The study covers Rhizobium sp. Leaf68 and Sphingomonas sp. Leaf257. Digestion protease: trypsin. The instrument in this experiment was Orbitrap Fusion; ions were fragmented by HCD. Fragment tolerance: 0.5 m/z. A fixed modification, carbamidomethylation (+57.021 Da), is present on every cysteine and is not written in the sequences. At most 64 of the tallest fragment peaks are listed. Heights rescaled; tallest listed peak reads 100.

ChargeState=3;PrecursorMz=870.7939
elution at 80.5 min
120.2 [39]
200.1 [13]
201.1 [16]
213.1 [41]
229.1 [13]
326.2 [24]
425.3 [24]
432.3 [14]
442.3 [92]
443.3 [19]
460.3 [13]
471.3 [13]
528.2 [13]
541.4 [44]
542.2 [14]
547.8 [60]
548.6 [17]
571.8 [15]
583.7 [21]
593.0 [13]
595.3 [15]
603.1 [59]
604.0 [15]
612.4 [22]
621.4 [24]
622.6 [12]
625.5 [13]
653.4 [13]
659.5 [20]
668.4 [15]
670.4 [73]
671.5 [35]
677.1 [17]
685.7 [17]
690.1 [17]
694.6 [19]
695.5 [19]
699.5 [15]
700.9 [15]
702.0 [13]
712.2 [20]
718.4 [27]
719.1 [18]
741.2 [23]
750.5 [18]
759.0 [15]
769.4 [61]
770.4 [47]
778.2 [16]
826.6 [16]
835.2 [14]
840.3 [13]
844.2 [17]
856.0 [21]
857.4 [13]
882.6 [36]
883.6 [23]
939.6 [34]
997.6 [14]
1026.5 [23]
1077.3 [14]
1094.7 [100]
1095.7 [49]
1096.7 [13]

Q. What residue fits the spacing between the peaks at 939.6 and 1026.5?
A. A difference of 86.9 is observed; it matches serine (S), residue mass 87.0.

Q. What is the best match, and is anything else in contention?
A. VTNRGPSNLSGTGFQPDIVEVPGIR (secure, 99%)

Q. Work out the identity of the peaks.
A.
442.3	y4
541.4	y5
670.4	y6
769.4	y7
882.6	y8
997.6	y9
1094.7	y10
547.8	y10 2+
685.7	y12 2+
201.1	b2
471.3	b4
625.5	b6
939.6	b9
1026.5	b10
593.0	b12 2+
621.4	b13 2+
759.0	b15 2+
425.3	y4-NH3
653.4	y6-NH3
856.0	b17-H2O 2+
120.2	imm(F)
542.2	y5 M+1
671.5	y6 M+1
883.6	y8 M+1
1095.7	y10 M+1

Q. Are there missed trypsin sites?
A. Count: 1. Location: after R4.

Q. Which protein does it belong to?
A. TonB-dependent receptor (N4G62_07860, A0ABU5LPS2, Sphingomonas sanguinis), residues 857 to 881.

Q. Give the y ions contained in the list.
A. y4, y5, y6, y7, y8, y9, y10 and y12.

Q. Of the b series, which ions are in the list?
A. b2, b4, b6, b9, b10, b12, b13 and b15.